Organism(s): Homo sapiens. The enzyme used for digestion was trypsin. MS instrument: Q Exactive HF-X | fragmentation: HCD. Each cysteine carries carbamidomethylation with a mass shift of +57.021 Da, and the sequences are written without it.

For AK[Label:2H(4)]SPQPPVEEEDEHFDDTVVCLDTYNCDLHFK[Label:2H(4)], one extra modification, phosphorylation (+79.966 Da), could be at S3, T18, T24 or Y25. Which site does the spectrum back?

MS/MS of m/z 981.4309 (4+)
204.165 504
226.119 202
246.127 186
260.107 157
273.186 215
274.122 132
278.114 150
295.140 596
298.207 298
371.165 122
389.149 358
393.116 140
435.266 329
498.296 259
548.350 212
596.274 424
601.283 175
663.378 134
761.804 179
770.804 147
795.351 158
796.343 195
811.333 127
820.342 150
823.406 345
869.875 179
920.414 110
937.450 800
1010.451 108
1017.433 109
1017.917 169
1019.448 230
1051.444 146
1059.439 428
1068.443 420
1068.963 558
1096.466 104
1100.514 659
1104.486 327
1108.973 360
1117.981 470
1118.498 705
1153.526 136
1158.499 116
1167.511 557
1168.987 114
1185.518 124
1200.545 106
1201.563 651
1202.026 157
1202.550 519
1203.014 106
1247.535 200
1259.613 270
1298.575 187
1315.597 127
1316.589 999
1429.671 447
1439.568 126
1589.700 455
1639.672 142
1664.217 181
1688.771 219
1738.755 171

The site turns out to be S3: AK[Label:2H(4)]S[Phospho]PQPPVEEEDEHFDDTVVCLDTYNCDLHFK[Label:2H(4)]. When tested against b5 at 596.274, b17^2 at 1017.917 and y27^2 at 1664.217, the placement at S3 holds and the placement at T18 does not. ion(s): b20^2 at 1167.511, y9 at 1201.563 and y10 at 1316.589 | fits: S3 | does not fit: T24. Agreement with y8 at 1100.514, y9 at 1201.563 and y10 at 1316.589 is found for S3 but not for Y25.

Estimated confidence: very high, 99%
Annotated peaks:
1316.589 y10
937.450 y7
1100.514 y8
1201.563 y9
1167.511 b20^2
204.165 b2
1117.981 b19^2
1589.700 y12
1429.671 y11
1059.439 b18-H2O^2
596.274 b5
1068.443 b18^2
1108.973 b19-H2O^2
389.149 internal CLD
823.406 y6
435.266 y3
298.207 y2
498.296 b5-H3PO4
1019.448 b18-H3PO4^2
1688.771 y13
273.186 b3-H3PO4
548.350 y4
226.119 internal PQ
1247.535 b21^2
1298.575 y10-H2O
246.127 internal CL-CO
1664.217 y27^2
601.283 y9^2
1017.917 b17^2
795.351 y12^2
260.107 internal VC
278.114 internal YN
393.116 internal S[Phospho]PQ
663.378 y5
274.122 internal CL
371.165 b3
1158.499 b20-H2O^2